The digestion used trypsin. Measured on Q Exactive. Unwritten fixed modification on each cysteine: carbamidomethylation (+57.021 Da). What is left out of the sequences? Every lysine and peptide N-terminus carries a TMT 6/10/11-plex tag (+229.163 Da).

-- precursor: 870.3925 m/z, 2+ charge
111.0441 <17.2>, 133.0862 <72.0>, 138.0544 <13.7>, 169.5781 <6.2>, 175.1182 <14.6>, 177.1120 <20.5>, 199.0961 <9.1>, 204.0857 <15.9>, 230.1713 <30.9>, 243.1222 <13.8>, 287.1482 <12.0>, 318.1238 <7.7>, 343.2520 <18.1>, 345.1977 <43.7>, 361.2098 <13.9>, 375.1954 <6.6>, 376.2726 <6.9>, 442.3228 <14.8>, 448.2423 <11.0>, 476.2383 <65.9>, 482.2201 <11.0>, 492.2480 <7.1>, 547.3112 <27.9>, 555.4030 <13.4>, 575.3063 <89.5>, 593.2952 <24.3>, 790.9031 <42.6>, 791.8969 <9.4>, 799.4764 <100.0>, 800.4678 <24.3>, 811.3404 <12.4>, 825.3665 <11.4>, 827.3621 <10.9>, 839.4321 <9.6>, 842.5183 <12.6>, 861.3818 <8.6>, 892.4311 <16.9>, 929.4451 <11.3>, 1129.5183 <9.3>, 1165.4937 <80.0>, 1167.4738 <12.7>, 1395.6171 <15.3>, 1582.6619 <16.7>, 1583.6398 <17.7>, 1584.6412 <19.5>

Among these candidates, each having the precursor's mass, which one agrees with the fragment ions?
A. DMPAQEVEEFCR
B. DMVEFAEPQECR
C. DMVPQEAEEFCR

DMVPQEAEEFCR (C).

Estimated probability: 0.99
Explained peaks:
ion	m/z
y1	175.1182
whole tag	230.1713
y2-NH3	318.1238
b1	345.1977
a2	448.2423
b2	476.2383
y3	482.2201
a3	547.3112
b3	575.3063
y6	811.3404
p-H2O++	861.3818
b6	929.4451
y9	1165.4937
y11	1395.6171